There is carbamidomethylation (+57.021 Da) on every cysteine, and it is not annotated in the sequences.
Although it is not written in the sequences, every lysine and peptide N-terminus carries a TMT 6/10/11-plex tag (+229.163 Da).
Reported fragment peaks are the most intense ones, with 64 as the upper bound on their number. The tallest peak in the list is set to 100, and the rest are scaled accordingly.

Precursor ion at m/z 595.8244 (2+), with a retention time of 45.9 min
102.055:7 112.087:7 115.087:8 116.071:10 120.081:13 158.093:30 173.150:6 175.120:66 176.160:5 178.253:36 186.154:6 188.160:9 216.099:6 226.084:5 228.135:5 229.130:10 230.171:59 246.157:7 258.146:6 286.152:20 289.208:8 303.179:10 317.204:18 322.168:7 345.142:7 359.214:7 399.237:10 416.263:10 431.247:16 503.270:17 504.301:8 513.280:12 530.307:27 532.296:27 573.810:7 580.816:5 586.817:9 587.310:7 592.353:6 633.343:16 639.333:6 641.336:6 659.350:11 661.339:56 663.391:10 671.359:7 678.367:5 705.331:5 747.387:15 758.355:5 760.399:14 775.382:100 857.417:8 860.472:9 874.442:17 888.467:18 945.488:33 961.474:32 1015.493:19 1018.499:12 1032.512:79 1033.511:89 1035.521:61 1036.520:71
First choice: SNTENIGAR, 0.99
Chemical formula: C45[13C]4H84N15[15N]O18; Precursor error: +7.4 ppm; Specificity: one end was not made by the enzyme; Order not shown by the fragments: none
Ion assignments:
* 775.382 = b5
* 175.120 = y1
* 230.171 = whole tag
* 661.339 = b4
* 945.488 = b7
* 158.093 = y1-NH3
* 530.307 = y5
* 532.296 = b3
* 286.152 = y3-NH3
* 888.467 = b6
* 317.204 = b1
* 874.442 = y8
* 633.343 = a4
* 431.247 = b2
* 747.387 = a5
* 760.399 = y7
* 513.280 = y5-NH3
* 659.350 = y6
* 399.237 = y4-NH3
* 416.263 = y4
* 229.130 = y2-NH3
* 303.179 = y3
* 860.472 = a6
* 586.817 = precursor-H2O++
* 289.208 = a1
* 504.301 = a3
* 857.417 = y8-NH3
* 112.087 = Imm-R-NH3
* 345.142 = int. NTE
* 102.055 = Imm-E
* 587.310 = precursor-NH3++
* 246.157 = y2
* 216.099 = int. NT
* 641.336 = y6-H2O
* 758.355 = b5-NH3
* 228.135 = int. NI

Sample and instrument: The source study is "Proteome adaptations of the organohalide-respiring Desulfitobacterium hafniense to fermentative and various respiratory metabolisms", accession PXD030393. Source species: Desulfitobacterium hafniense DCB-2. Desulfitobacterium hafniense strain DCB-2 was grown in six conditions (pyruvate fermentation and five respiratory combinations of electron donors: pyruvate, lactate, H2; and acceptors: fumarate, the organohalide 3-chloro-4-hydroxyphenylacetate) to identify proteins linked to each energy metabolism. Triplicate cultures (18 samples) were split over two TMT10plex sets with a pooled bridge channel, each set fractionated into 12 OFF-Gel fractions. Recorded for this sample: strain: DCB-2; material: cells; extract: OFF-Gel peptide fraction; fraction: 07. The digest was prepared with trypsin. The peptide ions were fragmented by HCD; the mass spectrometer was Orbitrap Fusion Lumos.